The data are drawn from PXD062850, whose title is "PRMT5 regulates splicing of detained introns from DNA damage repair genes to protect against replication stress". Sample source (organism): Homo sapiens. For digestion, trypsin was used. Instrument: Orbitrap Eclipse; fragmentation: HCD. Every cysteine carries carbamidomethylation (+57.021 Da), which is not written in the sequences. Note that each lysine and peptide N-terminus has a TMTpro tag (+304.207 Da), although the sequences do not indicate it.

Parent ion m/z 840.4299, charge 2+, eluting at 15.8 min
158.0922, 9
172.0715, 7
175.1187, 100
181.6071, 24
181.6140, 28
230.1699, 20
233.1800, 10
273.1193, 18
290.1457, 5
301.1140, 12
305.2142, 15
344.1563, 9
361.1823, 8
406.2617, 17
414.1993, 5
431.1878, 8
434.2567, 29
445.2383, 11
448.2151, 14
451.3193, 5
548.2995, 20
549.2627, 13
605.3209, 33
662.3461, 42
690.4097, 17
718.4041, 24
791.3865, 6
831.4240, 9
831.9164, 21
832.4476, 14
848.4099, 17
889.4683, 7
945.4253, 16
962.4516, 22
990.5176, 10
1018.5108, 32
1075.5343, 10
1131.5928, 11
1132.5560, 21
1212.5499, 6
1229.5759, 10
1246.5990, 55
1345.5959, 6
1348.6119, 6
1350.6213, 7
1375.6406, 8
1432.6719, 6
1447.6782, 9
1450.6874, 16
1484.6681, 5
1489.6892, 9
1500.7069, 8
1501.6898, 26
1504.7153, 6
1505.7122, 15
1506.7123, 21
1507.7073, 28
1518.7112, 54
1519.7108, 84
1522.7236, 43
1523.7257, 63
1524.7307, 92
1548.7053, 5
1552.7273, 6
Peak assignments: 175.1187: y_1, 1246.5990: y_12, 662.3461: y_6, 605.3209: b_3, 1018.5108: b_7, 434.2567: b_1, 718.4041: b_4, 962.4516: y_9, 1132.5560: y_11, 831.9164: parent-NH3 2+, 548.2995: b_2, 273.1193: y_2-NH3, 690.4097: a_4, 406.2617: a_1, 848.4099: y_8, 945.4253: y_9-NH3, 305.2142: cleaved tag, 448.2151: y_4, 832.4476: b_5, 549.2627: y_5, 301.1140: int NGE, 1131.5928: b_8, 990.5176: a_7, 1229.5759: y_12-NH3, 1075.5343: y_10, 831.4240: parent-H2O 2+, 158.0922: y_1-NH3, 344.1563: y_3-NH3, 431.1878: y_4-NH3, 361.1823: y_3, 172.0715: int NG, 889.4683: b_6, 791.3865: y_7, 414.1993: int INGE, 290.1457: y_2
ID: ENGINGELTSADR [high]
Mods: only the fixed ones; Calculated mass: 1678.8447 Da; Precursor error: +0.3 ppm; Share of listed intensity explained: 52%; Bond coverage: 12 of 12; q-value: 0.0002; From protein: Microtubule-associated protein 2 (MAP2, P11137); Position in protein: 72-84; Taxon: Homo sapiens; Measured neutral mass: 1678.845 Da; Order not shown by the fragments: none